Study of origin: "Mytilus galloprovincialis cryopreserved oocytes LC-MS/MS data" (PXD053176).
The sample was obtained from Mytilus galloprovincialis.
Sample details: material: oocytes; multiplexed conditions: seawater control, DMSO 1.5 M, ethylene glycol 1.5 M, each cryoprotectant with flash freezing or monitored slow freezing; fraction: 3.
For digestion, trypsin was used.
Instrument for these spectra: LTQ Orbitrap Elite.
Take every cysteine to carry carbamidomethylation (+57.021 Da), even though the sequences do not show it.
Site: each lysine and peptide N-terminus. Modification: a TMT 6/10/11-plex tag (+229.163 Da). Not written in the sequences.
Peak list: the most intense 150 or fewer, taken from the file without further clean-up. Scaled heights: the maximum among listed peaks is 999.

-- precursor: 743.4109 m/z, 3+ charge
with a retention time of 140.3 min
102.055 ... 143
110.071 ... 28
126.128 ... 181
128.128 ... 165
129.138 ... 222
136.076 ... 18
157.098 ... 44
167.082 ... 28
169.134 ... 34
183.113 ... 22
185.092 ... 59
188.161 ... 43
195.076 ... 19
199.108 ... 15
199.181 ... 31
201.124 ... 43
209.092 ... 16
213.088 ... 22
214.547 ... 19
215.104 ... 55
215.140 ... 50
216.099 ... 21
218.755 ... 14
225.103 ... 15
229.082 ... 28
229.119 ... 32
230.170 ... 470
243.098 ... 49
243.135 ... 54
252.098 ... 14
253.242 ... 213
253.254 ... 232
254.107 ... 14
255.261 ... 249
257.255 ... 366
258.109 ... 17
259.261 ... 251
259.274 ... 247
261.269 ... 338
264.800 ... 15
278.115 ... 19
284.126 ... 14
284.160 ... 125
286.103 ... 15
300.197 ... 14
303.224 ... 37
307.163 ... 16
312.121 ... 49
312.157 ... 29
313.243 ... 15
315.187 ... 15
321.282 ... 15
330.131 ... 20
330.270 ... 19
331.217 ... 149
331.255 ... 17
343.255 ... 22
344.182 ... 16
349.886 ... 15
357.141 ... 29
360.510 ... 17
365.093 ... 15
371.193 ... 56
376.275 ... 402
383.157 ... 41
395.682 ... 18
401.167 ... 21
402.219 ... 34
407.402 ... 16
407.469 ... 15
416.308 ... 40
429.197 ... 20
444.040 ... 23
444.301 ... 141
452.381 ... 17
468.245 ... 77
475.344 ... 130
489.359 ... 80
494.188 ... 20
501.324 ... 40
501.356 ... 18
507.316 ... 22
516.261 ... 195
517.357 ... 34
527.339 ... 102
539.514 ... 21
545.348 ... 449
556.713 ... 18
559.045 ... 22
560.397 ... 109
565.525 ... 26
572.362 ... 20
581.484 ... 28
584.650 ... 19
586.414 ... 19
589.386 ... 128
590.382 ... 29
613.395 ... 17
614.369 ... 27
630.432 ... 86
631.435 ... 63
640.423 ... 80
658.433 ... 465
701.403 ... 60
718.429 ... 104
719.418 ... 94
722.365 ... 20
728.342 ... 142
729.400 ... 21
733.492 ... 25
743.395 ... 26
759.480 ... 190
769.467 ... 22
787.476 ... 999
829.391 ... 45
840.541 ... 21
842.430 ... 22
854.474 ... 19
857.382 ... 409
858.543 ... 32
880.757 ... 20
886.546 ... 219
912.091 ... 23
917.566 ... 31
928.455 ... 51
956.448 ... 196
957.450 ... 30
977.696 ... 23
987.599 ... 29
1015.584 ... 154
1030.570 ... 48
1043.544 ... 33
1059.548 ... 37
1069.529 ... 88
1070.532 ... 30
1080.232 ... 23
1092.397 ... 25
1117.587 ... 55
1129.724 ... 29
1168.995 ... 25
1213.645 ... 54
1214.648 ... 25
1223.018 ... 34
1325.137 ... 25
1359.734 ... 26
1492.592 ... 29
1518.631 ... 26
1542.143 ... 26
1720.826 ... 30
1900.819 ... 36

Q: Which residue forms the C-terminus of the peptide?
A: K = lysine.

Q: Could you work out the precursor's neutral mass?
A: 2227.211 Da, which is the difference m/z − 1.00728 multiplied by 3.

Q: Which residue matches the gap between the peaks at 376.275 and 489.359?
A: Measured gap 113.084 versus residue mass 113.084: a match to leucine or isoleucine (L/I).

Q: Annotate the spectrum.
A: 376.275 y1, 489.359 y2, 560.397 y3, 917.566 y7, 402.219 b2, 516.261 b3, 728.342 b5, 857.382 b6, 956.448 b7, 1069.529 b8, 829.391 a6, 928.455 a7, 102.055 imm(E), 230.170 whole tag, 126.128 tag reporter, 128.128 tag reporter, 129.138 tag reporter, 957.450 b7 13C, 1070.532 b8 13C

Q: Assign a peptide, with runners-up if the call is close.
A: GDNPDEVIIEANTAALK
ID confidence: 0.99
Other contenders: none close

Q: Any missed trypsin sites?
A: No missed sites.

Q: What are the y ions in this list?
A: y1, y2, y3 and y7.